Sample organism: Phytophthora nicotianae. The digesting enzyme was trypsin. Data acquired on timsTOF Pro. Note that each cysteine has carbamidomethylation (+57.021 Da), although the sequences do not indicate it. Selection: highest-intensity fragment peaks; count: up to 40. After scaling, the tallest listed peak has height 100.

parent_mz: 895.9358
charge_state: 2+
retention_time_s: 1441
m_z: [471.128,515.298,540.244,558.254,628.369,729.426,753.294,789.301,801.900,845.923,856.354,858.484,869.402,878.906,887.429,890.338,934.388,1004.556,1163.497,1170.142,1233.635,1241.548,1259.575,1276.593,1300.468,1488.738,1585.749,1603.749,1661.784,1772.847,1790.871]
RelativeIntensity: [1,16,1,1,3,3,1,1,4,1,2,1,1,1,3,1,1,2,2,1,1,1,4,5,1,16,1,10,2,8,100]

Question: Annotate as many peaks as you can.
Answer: y5 (515.298), b6-H2O (540.244), b6 (558.254), y6 (628.369), y7 (729.426), y15++ (801.900), prec-NH3++ (887.429), b9 (934.388), y9 (1004.556), b11 (1163.497), y11 (1233.635), b12-NH3 (1259.575), b12 (1276.593), y14 (1488.738), y15-NH3 (1585.749), prec (1790.871)

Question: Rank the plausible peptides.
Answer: {"TSNPSANDFQTLPVGSR": 0.99}

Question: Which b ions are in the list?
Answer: b6, b9, b11 and b12.

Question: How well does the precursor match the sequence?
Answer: Theory gives m/z 895.9370; the error is then -1.4 ppm.